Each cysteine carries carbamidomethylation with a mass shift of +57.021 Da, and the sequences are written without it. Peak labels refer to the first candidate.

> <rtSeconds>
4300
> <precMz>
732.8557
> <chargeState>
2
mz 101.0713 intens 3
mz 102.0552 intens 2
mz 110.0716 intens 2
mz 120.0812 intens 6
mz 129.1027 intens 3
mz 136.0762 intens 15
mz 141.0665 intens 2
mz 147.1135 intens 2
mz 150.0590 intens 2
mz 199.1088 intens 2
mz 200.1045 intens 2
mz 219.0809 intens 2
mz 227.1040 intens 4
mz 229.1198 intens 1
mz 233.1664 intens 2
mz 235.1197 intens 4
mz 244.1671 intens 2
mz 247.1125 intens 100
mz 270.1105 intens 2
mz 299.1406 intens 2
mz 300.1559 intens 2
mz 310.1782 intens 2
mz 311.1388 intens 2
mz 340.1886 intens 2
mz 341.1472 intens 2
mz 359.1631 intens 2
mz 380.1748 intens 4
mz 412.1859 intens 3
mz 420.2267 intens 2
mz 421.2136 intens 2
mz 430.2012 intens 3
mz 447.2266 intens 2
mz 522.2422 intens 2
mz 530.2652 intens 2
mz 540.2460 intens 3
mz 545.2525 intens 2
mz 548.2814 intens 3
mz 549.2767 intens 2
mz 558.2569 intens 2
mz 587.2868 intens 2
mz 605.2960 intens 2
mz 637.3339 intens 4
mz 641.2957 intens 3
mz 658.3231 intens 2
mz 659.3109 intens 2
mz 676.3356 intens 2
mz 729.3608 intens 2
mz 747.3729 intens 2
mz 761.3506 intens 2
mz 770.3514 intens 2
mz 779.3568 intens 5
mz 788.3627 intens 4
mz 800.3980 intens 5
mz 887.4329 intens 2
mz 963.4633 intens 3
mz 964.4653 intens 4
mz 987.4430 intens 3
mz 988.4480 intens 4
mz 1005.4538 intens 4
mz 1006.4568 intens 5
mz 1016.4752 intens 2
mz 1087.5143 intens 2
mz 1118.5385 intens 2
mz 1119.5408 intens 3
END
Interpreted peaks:
150.0590,y1 +M
247.1125,y2 +P
359.1631,b4
430.2012,b5 +A
558.2569,b7 +GA
659.3109,b8 +T
141.0665,b2-H2O
270.1105,b3-H2O
341.1472,b4-H2O
412.1859,b5-H2O
540.2460,b7-H2O
641.2957,b8-H2O
788.3627,b9-H2O
887.4329,b10-H2O
1016.4752,b11-H2O
1087.5143,b12-H2O
530.2652,a7
200.1045,int AAG
229.1198,int VE
447.2266,int FVEA
102.0552,imm. E
120.0812,imm. F
Best match: GTEAAGATFVEAIPM (confidence 0.90)
Chemical formula: C64H101N15O22S | Monoisotopic mass: 1463.6966 Da | Cleavages seen: 6 of 14 | Protein's organism: Zalophus californianus | Cleavage: one end was not made by the enzyme | Residues the ladder does not order: G1-A4, G6-A7, F9-I13

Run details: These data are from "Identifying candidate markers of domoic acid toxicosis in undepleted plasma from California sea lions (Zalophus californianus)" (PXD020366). Sample: Zalophus californianus. Sample details: material: plasma, undepleted. Proteins were digested with trypsin. The measurements were made on Orbitrap Fusion Lumos.